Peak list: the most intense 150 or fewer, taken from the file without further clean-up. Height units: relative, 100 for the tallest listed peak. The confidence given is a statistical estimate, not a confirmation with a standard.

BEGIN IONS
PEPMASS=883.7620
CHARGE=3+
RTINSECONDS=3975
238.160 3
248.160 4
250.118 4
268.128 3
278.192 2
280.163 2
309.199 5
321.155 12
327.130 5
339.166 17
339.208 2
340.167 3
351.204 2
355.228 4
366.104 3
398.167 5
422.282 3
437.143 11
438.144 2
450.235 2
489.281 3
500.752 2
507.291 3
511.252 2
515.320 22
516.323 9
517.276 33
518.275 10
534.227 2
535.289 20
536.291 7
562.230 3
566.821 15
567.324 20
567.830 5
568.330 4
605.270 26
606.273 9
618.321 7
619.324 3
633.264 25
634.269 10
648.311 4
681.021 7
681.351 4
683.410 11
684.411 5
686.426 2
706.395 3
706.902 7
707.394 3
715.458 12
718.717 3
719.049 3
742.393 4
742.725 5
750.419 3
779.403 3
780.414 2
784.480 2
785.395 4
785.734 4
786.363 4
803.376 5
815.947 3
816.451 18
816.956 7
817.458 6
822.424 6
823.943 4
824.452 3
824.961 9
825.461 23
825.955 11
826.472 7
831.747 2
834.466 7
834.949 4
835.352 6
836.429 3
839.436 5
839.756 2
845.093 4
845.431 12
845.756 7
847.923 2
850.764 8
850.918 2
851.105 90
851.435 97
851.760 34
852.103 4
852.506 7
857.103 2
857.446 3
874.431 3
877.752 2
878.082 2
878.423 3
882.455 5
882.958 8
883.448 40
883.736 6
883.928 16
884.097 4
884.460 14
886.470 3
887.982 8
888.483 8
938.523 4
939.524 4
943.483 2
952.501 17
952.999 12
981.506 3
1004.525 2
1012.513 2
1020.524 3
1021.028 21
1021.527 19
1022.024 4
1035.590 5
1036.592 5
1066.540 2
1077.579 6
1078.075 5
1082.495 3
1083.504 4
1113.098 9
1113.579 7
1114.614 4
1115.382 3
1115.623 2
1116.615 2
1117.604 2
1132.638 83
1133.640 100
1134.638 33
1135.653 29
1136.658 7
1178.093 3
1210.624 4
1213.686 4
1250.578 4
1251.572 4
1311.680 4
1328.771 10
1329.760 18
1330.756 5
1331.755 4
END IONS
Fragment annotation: y2 +PR[+6.0201] = 278.192 | y6²⁺ = 355.228 | y15²⁺ = 823.943 | y16²⁺ +Q = 887.982 | y17²⁺ +E = 952.501 | y18²⁺ +H = 1021.028 | y19²⁺ +L = 1077.579 | y20²⁺ +A = 1113.098 | y20³⁺ = 742.393 | y17-H2O²⁺ = 943.483 | y18-NH3²⁺ = 1012.513 | b3-H3PO4 = 327.130 | b4-H3PO4 = 398.167 | b5-H3PO4 = 511.252 | b6-H3PO4 = 648.311 | precursor-H3PO4³⁺ = 851.105 | precursor-H2O³⁺ = 877.752 | y20³⁺ M+1 = 742.725 | y15²⁺ M+1 = 824.452 | precursor-H3PO4³⁺ M+1 = 851.435 | precursor-H2O³⁺ M+1 = 878.082 | precursor-H2O³⁺ M+2 = 878.423 | y16²⁺ M+1 = 888.483 | y17²⁺ M+1 = 952.999 | y18²⁺ M+1 = 1021.527 | y18²⁺ M+2 = 1022.024 | y19²⁺ M+1 = 1078.075
Best candidate: S[+79.9663]QEALHEQSSYILSSAETPAR[+6.0201]PR[+6.0201] - very likely
PTMs: phosphorylation on S1, a heavy SILAC label on R21 and a heavy SILAC label on R23; Calculated mass: 2648.2634 Da; Precursor error: +0.3 ppm; Species: Homo sapiens; Measured neutral mass: 2648.264 Da

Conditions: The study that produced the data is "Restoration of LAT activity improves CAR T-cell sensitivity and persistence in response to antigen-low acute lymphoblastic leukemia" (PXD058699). Organism(s): Homo sapiens. The sample: strain: Jurkat (CD22BBz CAR clone) co-incubated with NALM6; material: cells; time: 15 min co-incubation; extract: phosphopeptides (TiO2 and Fe-NTA enrichment); fraction: high pH fraction 5. The proteins underwent trypsin digestion. Measured on Q Exactive HF-X (HCD).